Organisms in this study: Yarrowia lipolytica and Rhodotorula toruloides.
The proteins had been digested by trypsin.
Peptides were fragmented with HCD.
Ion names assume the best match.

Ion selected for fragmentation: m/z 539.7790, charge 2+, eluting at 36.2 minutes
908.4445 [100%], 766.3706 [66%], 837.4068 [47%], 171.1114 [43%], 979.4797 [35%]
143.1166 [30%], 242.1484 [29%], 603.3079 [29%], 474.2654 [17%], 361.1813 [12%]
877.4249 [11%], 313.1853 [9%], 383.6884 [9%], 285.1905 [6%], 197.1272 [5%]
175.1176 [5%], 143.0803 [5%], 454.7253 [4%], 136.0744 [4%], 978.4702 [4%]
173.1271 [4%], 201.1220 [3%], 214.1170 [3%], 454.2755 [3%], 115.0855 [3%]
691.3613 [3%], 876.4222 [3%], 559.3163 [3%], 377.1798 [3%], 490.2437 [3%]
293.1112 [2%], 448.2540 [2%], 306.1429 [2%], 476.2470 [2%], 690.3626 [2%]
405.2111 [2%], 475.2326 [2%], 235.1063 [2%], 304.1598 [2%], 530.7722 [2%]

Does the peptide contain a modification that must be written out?
No modification to report.

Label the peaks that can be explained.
[(175.1176, "y1 +R"), (304.1598, "y2 +E"), (361.1813, "y3 +G"), (474.2654, "y4 +L"), (603.3079, "y5 +E"), (766.3706, "y6 +Y"), (383.6884, "y6(2+)"), (837.4068, "y7 +A"), (908.4445, "y8 +A"), (454.7253, "y8(2+)"), (979.4797, "y9 +A"), (490.2437, "y9(2+)"), (171.1114, "b2 +VA"), (242.1484, "b3 +A"), (313.1853, "b4 +A"), (476.2470, "b5 +Y"), (143.1166, "a2"), (285.1905, "a4"), (448.2540, "a5"), (530.7722, "parent-H2O(2+)"), (115.0855, "AA-CO internal"), (143.0803, "AA internal"), (214.1170, "AAA internal"), (235.1063, "AY internal"), (293.1112, "YE internal"), (306.1429, "AAY internal"), (377.1798, "AAAY internal"), (136.0744, "imm(Y)")]

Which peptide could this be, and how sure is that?
VAAAYELGER
Confidence: 0.99

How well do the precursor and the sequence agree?
Against the calculated m/z of 539.7800, the error is -1.9 ppm.

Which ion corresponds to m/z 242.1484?
m/z 242.1484: b3, the first 3 residues (VAA), charge 1+.

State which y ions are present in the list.
y1, y2, y3, y4, y5, y6, y7, y8 and y9.

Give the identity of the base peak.
The peak at m/z 908.4445 is y8: the last 8 residues (AAYELGER), charge 1+.